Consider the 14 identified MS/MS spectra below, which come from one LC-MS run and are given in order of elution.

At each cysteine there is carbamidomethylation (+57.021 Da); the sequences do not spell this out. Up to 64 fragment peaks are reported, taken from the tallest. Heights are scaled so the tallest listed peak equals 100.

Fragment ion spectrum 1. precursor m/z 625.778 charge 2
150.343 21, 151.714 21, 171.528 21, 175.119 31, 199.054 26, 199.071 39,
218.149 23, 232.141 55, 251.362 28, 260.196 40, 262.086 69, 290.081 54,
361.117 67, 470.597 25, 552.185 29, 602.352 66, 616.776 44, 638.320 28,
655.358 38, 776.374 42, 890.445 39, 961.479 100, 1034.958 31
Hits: {"CEACQGEGVIK": 0.90}
Fragment matches: y2 260.20; a2 262.09; b2 290.08; b3 361.12; y6 602.35; prec-H2O++ 616.78; y8 890.45; y9 961.48

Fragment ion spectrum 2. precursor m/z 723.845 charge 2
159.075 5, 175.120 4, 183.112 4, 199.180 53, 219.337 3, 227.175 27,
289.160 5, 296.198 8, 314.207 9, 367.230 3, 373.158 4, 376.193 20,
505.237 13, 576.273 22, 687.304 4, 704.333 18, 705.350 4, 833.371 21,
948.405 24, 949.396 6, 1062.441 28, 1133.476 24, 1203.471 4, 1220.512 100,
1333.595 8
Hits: {"ILSANDEQAESNR": 0.99}
Fragment matches: int(SA) 159.08; y1 175.12; a2 199.18; b2 227.18; y2 289.16; b3-H2O 296.20; b3 314.21; b4-H2O 367.23; y3 376.19; y4 505.24; y5 576.27; y6-NH3 687.30; y6 704.33; y7 833.37; y8 948.41; y9 1062.44; y10 1133.48; y11-NH3 1203.47; y11 1220.51; y12 1333.60

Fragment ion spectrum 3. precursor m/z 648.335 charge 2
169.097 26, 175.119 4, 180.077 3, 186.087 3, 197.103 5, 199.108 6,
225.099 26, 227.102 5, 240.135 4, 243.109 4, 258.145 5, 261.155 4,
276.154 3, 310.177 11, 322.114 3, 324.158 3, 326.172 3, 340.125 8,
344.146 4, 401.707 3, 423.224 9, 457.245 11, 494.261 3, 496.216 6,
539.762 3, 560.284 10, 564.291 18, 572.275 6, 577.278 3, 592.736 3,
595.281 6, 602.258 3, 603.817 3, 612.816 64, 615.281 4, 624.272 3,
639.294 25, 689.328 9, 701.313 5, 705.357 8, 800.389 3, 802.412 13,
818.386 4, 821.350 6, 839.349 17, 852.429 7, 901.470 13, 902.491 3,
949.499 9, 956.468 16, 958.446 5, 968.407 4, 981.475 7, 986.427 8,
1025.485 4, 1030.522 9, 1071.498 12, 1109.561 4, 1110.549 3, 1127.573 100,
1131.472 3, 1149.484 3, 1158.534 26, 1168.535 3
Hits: {"APPEVIEHFEK": 0.99}
Fragment matches: b2 169.10; int(PE-CO) 199.11; int(PE) 227.10; y2-H2O 258.15; y2 276.15; int(PPE) 324.16; int(PEV) 326.17; y6++ 401.71; y3 423.22; b5 494.26; y4 560.28; y9++ 564.29; y10-H2O++ 603.82; y10++ 612.82; y5 689.33; int(PEVIEH) 705.36; y6 802.41; y7 901.47; y8 1030.52; y9-H2O 1109.56; y9-NH3 1110.55; y9 1127.57

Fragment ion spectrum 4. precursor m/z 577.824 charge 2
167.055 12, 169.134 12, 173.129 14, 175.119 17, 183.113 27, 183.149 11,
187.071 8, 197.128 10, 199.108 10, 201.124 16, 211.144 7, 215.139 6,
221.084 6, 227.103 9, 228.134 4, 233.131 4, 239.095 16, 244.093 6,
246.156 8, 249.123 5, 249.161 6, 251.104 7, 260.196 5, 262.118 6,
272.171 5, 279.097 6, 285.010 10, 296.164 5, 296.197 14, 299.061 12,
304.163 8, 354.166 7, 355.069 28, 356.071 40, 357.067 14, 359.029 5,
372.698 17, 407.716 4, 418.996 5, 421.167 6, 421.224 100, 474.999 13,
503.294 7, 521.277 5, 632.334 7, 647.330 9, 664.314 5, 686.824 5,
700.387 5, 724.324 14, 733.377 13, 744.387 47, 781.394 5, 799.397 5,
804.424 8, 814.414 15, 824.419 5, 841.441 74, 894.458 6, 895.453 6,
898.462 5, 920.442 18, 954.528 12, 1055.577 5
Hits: {"VTLPPLTEER": 0.99}
Fragment matches: a2 173.13; y1 175.12; b2-H2O 183.11; int(LP-CO) 183.15; int(TL-H2O) 197.13; b2 201.12; int(LP) 211.14; int(TL) 215.14; b3-H2O 296.20; y2 304.16; y6++ 372.70; y7++ 421.22; y5 647.33; y6 744.39; y7-NH3 824.42; y7 841.44; y8 954.53; y9 1055.58

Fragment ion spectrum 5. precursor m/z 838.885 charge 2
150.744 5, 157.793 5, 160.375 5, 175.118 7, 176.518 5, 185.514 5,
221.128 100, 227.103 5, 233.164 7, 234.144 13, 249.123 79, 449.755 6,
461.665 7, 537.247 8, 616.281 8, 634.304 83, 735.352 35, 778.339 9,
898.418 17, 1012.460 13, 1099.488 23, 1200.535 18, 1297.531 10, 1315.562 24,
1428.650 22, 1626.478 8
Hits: {"TFLDTSNYTPSSESK": 0.99}
Fragment matches: a2 221.13; y2 234.14; b2 249.12; y5 537.25; y6 634.30; y7 735.35; y8 898.42; y9 1012.46; y10 1099.49; y11 1200.54; y12 1315.56; y13 1428.65

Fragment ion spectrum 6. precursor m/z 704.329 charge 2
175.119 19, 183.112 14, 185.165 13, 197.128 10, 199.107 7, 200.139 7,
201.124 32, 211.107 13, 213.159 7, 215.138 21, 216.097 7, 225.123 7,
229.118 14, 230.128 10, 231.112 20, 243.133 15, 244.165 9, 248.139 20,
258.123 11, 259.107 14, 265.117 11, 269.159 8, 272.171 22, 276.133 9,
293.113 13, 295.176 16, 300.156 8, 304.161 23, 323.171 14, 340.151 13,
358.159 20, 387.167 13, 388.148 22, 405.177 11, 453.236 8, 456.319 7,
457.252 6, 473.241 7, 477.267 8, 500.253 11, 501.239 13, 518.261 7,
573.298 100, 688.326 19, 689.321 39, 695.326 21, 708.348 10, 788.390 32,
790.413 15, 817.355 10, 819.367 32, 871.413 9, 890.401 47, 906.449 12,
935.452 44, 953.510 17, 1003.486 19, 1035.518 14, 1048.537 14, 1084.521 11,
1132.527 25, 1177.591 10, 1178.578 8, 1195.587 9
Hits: {"QFELAMDPETAR": 0.99}
Fragment matches: y1 175.12; int(EL-CO) 215.14; int(EL-H2O) 225.12; int(EL) 243.13; a2 248.14; b2-H2O 258.12; b2-NH3 259.11; b2 276.13; b3-H2O 387.17; b3-NH3 388.15; b3 405.18; b4-H2O 500.25; b4-NH3 501.24; b4 518.26; y5 573.30; y6 688.33; prec-H2O++ 695.33; b7-H2O 817.36; y7 819.37; y8 890.40; y9 1003.49; y10 1132.53
Likely also present: EVEIFVGNVDER (2+, m/z 703.35): b2 229.12; y2 304.16; b3 358.16; y6 689.32; y7 788.39; y8 935.45; y9 1048.54

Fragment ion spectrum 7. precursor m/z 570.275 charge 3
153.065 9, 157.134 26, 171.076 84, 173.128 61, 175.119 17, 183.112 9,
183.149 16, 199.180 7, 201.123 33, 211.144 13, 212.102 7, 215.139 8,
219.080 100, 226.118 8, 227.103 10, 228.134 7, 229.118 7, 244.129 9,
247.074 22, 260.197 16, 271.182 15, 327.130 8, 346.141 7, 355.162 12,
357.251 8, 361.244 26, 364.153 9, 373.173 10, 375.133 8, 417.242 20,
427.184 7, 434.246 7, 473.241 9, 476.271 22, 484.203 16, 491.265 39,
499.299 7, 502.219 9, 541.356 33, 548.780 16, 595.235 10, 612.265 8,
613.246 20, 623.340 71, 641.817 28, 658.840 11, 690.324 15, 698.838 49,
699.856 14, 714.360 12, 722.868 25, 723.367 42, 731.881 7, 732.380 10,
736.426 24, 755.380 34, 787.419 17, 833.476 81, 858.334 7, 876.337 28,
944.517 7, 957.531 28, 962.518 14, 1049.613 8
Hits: {"DMQEDKEPLFDTLK": 0.99}
Fragment matches: int(PL-CO) 183.15; int(PL) 211.14; int(TL) 215.14; a2 219.08; int(EP) 227.10; int(DK) 244.13; b2 247.07; y2 260.20; int(FDT-H2O) 346.14; int(EDK-H2O) 355.16; y3 361.24; int(FDT) 364.15; int(EDK) 373.17; b3 375.13; y7++ 417.24; int(PLFD) 473.24; y4 476.27; y5 623.34; y11-H2O++ 658.84; y12-H2O++ 722.87; y12-NH3++ 723.37; y12++ 731.88; y12++ isotope 732.38; y6 736.43; y7 833.48; b7-H2O 858.33; b7 876.34; y8-H2O 944.52; y8 962.52

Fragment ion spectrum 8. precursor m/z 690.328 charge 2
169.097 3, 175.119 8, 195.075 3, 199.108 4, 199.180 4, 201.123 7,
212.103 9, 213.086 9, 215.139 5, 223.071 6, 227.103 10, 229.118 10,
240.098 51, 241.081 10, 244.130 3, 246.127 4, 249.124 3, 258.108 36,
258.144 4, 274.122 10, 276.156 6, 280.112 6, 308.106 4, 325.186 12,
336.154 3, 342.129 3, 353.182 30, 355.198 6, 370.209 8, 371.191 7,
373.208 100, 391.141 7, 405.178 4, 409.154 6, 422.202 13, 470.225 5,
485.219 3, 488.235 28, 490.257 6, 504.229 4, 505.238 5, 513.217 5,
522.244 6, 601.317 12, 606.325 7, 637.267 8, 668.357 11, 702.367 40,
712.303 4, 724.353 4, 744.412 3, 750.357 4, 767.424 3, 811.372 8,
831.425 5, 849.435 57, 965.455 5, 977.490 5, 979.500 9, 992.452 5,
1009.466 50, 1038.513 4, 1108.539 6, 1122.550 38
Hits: {"EQLCFTIDPEK": 0.99}
Fragment matches: int(PE-CO) 199.11; int(ID-CO) 201.12; int(DP) 213.09; int(TI) 215.14; int(PE) 227.10; int(ID) 229.12; b2-H2O 240.10; b2-NH3 241.08; int(LC-CO) 246.13; int(FT) 249.12; b2 258.11; y2-H2O 258.14; int(LC) 274.12; y2 276.16; int(CF-CO) 280.11; int(CF) 308.11; int(DPE) 342.13; b3-H2O 353.18; y3-H2O 355.20; b3 371.19; y3 373.21; int(CFT-H2O) 391.14; int(CFT) 409.15; y4-H2O 470.23; y4 488.24; y8++ 505.24; b4-H2O 513.22; y5 601.32; y6 702.37; y7-H2O 831.43; y7 849.44; y8 1009.47; y9 1122.55

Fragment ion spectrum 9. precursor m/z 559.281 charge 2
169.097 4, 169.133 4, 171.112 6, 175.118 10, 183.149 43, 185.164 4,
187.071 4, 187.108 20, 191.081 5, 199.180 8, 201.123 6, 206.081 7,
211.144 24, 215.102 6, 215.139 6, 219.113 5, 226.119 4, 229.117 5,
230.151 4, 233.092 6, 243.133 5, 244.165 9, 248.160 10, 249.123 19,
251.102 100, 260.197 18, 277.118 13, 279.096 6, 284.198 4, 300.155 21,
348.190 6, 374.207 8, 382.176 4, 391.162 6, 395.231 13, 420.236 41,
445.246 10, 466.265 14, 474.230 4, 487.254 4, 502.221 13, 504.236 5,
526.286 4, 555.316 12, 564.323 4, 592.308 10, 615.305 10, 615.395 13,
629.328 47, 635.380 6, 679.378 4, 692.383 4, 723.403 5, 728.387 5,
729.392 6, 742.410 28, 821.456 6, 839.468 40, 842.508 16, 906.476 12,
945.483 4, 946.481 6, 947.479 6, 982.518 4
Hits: {"DYPLYAFTK": 0.99}
Fragment matches: int(PL-CO) 183.15; int(PL) 211.14; int(AF) 219.11; y2-H2O 230.15; y2 248.16; int(FT) 249.12; a2 251.10; b2 279.10; int(LYA) 348.19; int(YPL) 374.21; int(YAF) 382.18; y3 395.23; y7++ 420.24; int(PLYA) 445.25; y4 466.27; int(PLYAF) 592.31; y5 629.33; y6 742.41; y7-H2O 821.46; y7 839.47

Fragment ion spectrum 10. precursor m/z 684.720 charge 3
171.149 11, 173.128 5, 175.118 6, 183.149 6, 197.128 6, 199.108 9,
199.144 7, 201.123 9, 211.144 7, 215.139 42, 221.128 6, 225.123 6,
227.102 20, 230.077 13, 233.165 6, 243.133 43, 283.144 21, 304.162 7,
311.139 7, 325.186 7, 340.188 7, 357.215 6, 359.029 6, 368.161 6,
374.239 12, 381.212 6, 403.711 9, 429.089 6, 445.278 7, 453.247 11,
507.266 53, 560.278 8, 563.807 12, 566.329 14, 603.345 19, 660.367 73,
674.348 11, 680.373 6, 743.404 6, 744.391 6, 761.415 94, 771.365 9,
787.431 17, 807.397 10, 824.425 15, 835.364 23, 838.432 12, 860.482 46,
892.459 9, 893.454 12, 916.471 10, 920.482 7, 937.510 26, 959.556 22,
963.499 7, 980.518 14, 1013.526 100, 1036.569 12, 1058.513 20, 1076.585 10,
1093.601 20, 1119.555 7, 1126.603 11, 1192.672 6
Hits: {"GVPLNQINSGIVVTGGTANLK": 0.90}
Fragment matches: int(PLN) 325.19; y3-NH3 357.22; y3 374.24; y8++ 381.21; y4 445.28; int(PLNQ) 453.25; int(PLNQI) 566.33; y6 603.35; y7 660.37; int(PLNQIN) 680.37; y8-H2O 743.40; y8-NH3 744.39; y8 761.42; y9 860.48; y10 959.56; b10-NH3 963.50; b10 980.52; b11-NH3 1076.59; b11 1093.60; b12 1192.67

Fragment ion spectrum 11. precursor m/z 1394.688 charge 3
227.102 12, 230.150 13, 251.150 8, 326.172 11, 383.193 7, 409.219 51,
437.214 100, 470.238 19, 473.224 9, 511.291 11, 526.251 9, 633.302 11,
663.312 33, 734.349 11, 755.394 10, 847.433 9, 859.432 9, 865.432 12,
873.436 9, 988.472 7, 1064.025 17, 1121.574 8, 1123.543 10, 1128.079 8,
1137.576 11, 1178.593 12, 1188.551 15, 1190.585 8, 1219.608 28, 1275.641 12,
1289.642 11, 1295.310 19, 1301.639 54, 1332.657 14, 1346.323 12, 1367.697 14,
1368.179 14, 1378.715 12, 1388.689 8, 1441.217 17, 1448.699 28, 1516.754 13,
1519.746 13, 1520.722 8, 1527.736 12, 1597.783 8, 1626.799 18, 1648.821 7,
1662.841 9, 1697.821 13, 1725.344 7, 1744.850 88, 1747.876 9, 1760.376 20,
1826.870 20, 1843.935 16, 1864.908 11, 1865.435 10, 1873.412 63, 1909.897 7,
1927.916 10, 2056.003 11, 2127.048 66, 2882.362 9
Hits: {"GELHPEPVEAELPEVAETKPGEVPGAAPVEFELTYHGEK": 0.99}
Fragment matches: int(PE) 227.10; int(TK) 230.15; int(LH) 251.15; int(EPV) 326.17; int(PGEV) 383.19; a4 409.22; b4 437.21; y4 470.24; int(PVEAE) 526.25; y5 633.30; b6 663.31; y6 734.35; y7 847.43; b8 859.43; b9 988.47; y20++ 1064.03; y9 1123.54; y21++ 1128.08; y22++ 1178.59; b11 1188.55; b23++ 1219.61; b12 1301.64; b27++ 1367.70; prec-H2O+++ 1388.69; y27++ 1441.22; y12 1448.70; y13 1519.75; b14 1527.74; y30++ 1597.78; b15 1626.80; b16 1697.82; y16 1744.85; y33++ 1760.38; b17 1826.87; y17 1843.94; y35-NH3++ 1864.91; y35++ 1873.41; b18-H2O 1909.90; b18 1927.92; b19 2056.00; y20 2127.05

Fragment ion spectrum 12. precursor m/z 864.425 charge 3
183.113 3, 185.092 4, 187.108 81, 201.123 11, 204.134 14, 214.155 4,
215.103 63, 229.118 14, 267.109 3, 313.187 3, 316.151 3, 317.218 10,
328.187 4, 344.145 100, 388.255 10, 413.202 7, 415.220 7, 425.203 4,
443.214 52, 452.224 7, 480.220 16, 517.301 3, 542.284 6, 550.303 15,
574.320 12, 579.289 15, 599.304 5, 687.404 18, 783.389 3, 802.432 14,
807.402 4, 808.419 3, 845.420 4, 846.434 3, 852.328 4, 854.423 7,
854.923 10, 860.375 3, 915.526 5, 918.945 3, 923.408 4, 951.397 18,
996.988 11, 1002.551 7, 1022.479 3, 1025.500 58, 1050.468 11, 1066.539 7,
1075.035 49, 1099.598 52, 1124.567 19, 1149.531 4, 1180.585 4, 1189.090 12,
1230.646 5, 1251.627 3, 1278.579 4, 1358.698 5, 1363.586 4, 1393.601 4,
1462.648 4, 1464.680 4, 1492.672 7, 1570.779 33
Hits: {"DVEVVGGVEHPDCVPSIDLGEALGK": 0.99}
Fragment matches: int(SI-H2O) 183.11; int(PS) 185.09; a2 187.11; int(SI) 201.12; y2 204.13; b2 215.10; int(VE) 229.12; int(EH) 267.11; int(VVGG) 313.19; a3 316.15; y3 317.22; int(VEV) 328.19; b3 344.15; y4 388.26; int(PSID) 413.20; a4 415.22; b4-H2O 425.20; b4 443.21; y5 517.30; b5 542.28; y11++ 550.30; y6 574.32; b6 599.30; y7 687.40; y8 802.43; y16-H2O++ 845.42; y16++ 854.42; y16++ isotope 854.92; y17++ 918.95; y19++ 996.99; y10 1002.55; y20++ 1025.50; y21++ 1075.04; y11 1099.60; y22++ 1124.57; y23-NH3++ 1180.59; y23++ 1189.09; y13 1358.70; b13 1393.60; a14 1464.68; b14 1492.67; y15 1570.78

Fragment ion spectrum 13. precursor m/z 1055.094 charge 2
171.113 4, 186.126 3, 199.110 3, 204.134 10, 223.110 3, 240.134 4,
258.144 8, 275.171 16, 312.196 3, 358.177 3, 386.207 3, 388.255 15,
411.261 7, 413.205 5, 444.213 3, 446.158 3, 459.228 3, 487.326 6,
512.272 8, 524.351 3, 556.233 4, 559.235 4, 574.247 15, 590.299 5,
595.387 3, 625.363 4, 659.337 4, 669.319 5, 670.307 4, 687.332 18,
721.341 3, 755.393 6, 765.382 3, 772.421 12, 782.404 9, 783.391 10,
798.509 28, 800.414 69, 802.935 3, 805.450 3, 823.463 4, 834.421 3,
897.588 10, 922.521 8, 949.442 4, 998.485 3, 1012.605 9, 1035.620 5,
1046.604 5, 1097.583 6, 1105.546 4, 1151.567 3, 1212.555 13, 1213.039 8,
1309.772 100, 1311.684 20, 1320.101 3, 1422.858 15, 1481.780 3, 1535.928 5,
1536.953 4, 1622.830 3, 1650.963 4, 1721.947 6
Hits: {"KDNTDLLPSIDVPTLVIAGK": 0.99}
Fragment matches: y2-H2O 186.13; y2 204.13; y3-NH3 258.14; y3 275.17; y4 388.26; int(LLPS) 411.26; int(PSID) 413.21; y5 487.33; int(PSIDV) 512.27; b5-H2O 556.23; b5 574.25; a6 659.34; b6-H2O 669.32; b6-NH3 670.31; b6 687.33; b14++ 755.39; a7 772.42; b7-H2O 782.40; b7-NH3 783.39; y8 798.51; b7 800.41; b15-H2O++ 802.94; y10 1012.61; b10 1097.58; y13 1309.77; b12 1311.68; y14 1422.86; y15 1535.93; y16 1650.96; b16 1721.95

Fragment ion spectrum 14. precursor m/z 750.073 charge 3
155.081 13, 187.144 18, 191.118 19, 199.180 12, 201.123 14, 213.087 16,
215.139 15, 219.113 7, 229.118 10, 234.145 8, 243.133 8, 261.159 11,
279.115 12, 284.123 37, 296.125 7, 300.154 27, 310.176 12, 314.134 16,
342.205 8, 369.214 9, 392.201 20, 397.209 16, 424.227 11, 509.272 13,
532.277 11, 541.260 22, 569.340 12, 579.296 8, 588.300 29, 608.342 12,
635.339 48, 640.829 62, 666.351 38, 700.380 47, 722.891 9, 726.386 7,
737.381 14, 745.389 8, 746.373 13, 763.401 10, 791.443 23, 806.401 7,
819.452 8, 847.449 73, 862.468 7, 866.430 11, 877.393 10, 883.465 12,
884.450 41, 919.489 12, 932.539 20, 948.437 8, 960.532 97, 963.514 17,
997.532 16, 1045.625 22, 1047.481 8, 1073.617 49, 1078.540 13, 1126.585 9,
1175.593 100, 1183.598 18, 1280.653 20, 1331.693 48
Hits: {"RADIIMFLIPDTVQPEVYK": 0.99}
Fragment matches: int(TV) 201.12; int(PD) 213.09; int(DI) 229.12; int(FL) 261.16; int(MF) 279.12; int(PDT-H2O) 296.13; int(ADI) 300.15; y2 310.18; int(PDT) 314.13; int(DII) 342.21; int(IMF) 392.20; b7++ 424.23; int(PDTVQ) 541.26; b5 569.34; y10-H2O++ 579.30; y10++ 588.30; y5 635.34; b6 700.38; y6-H2O 745.39; y6-NH3 746.37; y6 763.40; a7 819.45; b7 847.45; y7 862.47; a8 932.54; b8 960.53; y8 963.51; a9 1045.63; b9 1073.62; y9 1078.54; y10 1175.59

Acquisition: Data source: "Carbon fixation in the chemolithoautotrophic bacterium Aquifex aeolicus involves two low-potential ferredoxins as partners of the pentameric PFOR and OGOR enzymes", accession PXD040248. The sample derives from Aquifex aeolicus. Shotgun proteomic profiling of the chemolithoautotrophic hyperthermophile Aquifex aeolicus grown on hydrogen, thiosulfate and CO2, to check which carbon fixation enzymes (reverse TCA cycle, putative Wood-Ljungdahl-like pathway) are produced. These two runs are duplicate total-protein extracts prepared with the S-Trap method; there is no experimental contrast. Experimental condition: strain: VF5; material: cells; medium: SME mineral medium with thiosulfate under H2/CO2; time: late exponential phase; extract: total protein extract (5% SDS), S-Trap digestion. Proteolysis was carried out with trypsin. The spectra come from Q Exactive, and fragmentation was by HCD.